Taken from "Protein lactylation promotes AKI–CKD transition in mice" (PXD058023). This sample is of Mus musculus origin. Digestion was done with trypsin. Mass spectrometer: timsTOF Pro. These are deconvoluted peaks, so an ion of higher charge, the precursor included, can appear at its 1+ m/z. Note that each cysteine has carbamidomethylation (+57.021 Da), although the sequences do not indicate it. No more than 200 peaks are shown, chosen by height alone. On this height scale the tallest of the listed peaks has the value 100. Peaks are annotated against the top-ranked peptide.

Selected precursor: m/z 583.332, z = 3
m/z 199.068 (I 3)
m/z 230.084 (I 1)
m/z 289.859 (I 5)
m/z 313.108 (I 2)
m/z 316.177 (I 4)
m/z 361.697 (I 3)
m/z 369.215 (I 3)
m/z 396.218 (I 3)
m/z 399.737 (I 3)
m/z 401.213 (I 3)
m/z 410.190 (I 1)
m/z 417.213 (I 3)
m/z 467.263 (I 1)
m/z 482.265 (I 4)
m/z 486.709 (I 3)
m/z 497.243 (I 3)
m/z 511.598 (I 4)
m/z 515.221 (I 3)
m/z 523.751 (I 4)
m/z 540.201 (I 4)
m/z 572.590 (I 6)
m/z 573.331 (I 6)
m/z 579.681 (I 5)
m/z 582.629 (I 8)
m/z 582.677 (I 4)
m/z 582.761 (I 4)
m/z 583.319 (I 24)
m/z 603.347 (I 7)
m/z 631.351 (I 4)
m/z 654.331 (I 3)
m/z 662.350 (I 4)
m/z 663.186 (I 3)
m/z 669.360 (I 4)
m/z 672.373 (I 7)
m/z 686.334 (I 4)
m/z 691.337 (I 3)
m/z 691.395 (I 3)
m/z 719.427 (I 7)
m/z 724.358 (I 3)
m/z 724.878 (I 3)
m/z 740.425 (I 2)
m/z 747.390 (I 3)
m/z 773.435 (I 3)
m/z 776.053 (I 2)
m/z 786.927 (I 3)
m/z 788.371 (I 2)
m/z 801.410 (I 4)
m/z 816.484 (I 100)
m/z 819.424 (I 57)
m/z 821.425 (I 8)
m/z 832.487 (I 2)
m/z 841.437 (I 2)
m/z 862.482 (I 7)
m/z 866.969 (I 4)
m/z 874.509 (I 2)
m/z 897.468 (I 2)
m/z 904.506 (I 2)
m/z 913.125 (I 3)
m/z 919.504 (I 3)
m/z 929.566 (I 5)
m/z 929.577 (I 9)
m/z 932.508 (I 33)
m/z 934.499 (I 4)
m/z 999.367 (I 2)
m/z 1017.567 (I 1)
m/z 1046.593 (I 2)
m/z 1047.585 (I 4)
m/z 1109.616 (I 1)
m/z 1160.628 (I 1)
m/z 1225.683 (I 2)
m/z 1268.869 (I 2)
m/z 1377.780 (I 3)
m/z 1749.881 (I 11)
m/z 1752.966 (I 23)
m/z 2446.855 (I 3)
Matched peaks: y6 = 719.427 | y7 +P = 816.484 | y8 +L = 929.566 | y10++ +SE = 573.331 | b5 = 603.347 | b7 +SE = 819.424 | b8 +L = 932.508 | y7-H2O++ = 399.737 | b6-H2O = 672.373 | b7-H2O = 801.410 | b7-H2O++ = 401.213
Best candidate: KVEFVSELPKTVTGK[hydroxyisobutyryl]
Match confidence: 20%
Other possibilities: KVEFVSELPK[hydroxyisobutyryl]TVTGK (15%); something unlisted (65%)
The site of the modification is ambiguous.